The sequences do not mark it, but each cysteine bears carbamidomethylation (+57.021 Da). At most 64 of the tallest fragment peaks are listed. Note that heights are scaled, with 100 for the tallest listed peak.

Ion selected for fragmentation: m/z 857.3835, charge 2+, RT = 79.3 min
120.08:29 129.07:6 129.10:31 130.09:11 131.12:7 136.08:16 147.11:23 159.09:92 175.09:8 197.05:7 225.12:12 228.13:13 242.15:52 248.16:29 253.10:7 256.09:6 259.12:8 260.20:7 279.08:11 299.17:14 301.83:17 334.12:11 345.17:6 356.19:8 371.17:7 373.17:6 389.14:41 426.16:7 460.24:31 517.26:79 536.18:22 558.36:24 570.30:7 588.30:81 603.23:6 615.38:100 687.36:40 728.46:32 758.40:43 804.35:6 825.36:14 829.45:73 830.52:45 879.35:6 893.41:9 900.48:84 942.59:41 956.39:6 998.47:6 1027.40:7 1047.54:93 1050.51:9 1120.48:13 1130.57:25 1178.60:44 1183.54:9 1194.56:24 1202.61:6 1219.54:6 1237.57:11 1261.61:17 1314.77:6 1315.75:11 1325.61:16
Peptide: SDWM[Oxidation]MFAAAVAGPDTK
Reliability: 95%
Modifications: oxidation on M4
Chemical formula: C75H112N18O24S2
Theoretical neutral mass: 1712.7538 Da
Error: -0.8 ppm
Share of listed intensity explained: 64%
Cleavages seen: 12 of 15
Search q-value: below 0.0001
From protein: Glutaminase GtaA (SMACR_06286, A0A8S8ZZ04)
Neutral mass: 1712.752 Da
Order not shown by the fragments: S1-W3, P13-D14
Interpreted peaks:
120.08 29 imm F
129.07 6 internal-AG
129.10 31 y1-H2O
130.09 11 y1-NH3
131.12 7 ?
136.08 16 ?
147.11 23 y1
159.09 92 imm W
175.09 8 ?
197.05 7 ?
225.12 12 ?
228.13 13 internal-VAG
242.15 52 internal-AAV
248.16 29 y2
253.10 7 ?
256.09 6 ?
259.12 8 ?
260.20 7 ?
279.08 11 internal-M[Oxidation]M
299.17 14 internal-AVAG
301.83 17 ?
334.12 11 internal-WM[Oxidation]
345.17 6 y3-H2O
356.19 8 ?
371.17 7 ?
373.17 6 ?
389.14 41 b3
426.16 7 ?
460.24 31 y4
517.26 79 y5
536.18 22 b4
558.36 24 ?
570.30 7 ?
588.30 81 y6
603.23 6 b5-CH4SO
615.38 100 ?
687.36 40 y7
728.46 32 ?
758.40 43 y8
804.35 6 ?
825.36 14 ?
829.45 73 y9
830.52 45 ?
879.35 6 ?
893.41 9 ?
900.48 84 y10
942.59 41 ?
956.39 6 ?
998.47 6 ?
1027.40 7 b9
1047.54 93 y11
1050.51 9 ?
1120.48 13 ?
1130.57 25 ?
1178.60 44 y12
1183.54 9 ?
1194.56 24 ?
1202.61 6 ?
1219.54 6 ?
1237.57 11 ?
1261.61 17 ?
1314.77 6 ?
1315.75 11 ?
1325.61 16 y13

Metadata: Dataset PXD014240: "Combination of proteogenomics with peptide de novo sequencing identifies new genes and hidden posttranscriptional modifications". Taxonomy: Sordaria macrospora. Enzymatic digestion was performed using trypsin.